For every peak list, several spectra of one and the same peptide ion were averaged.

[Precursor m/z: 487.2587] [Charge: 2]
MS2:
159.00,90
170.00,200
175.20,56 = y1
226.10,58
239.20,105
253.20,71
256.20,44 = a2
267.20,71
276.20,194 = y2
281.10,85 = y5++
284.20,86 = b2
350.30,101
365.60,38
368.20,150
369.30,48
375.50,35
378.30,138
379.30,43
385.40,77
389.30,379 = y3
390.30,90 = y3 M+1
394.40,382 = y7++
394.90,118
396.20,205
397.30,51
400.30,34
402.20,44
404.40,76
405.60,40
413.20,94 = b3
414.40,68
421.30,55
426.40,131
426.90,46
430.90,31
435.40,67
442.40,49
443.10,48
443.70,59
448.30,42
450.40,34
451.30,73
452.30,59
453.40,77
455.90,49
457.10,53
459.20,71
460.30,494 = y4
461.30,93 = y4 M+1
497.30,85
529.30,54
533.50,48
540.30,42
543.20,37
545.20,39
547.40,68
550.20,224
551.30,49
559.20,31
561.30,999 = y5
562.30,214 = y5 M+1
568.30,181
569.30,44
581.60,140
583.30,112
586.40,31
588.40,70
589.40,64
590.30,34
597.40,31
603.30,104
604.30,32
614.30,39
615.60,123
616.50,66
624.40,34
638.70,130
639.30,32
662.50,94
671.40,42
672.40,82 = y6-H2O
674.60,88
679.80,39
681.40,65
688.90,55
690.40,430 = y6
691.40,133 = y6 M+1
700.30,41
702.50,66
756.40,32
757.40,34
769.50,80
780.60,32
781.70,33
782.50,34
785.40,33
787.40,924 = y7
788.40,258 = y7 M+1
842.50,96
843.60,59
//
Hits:
* WPETALTR	99%
Modified residues: none
Matched intensity: 47%
Cleavages seen: 7 of 7
Source protein: N5-carboxyaminoimidazole ribonucleotide synthase (purK, P09029)
Protein positions: 53-60

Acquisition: This sample is of Escherichia coli origin. The peptide ions were fragmented by CID. Expect fragment mass errors of up to 0.5 m/z.